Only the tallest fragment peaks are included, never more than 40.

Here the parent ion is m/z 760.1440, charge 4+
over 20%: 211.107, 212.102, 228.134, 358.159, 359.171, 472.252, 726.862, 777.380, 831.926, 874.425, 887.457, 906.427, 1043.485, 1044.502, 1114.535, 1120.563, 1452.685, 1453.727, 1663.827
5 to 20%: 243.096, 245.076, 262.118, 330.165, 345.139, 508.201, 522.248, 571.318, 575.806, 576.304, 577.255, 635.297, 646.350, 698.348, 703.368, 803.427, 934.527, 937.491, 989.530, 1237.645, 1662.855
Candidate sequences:
1. LNPNFLVDFGKEPLGPALAHELRYPGGD at M+1 - good
PTMs: none | Elemental formula: C140H210N36O40 | Calculated monoisotopic mass: 3035.5505 Da | Explained intensity: 58% | Protein match: Methanethiol oxidase (SELENBP1, Q13228) | Taxon: Homo sapiens | Residues the ladder does not order: L1-N2, P3-E12, P13-L14, P16-L18, L22-R23, P25-D28
Peak annotations: 345.139 is y4, 508.201 is y5, 777.380 is y7, 906.427 is y8, 1043.485 is y9, 522.248 is y9++, 1114.535 is y10, 698.348 is y13++, 726.862 is y14++, 1662.855 is y16, 831.926 is y16++, 228.134 is b2, 211.107 is b2-NH3, 1453.727 is b13-H2O, 212.102 is int NP, 262.118 is int NF, 359.171 is int PNF, 472.252 is int PNFL, 571.318 is int PNFLV

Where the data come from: organism=Homo sapiens. Sample details: material: colon mucosa biopsy; clinical group: rheumatoid arthritis, gastrointestinal healthy; method: label-free LC-MS/MS, Q Exactive Plus, positive DDA. Note that fragmentation was by HCD.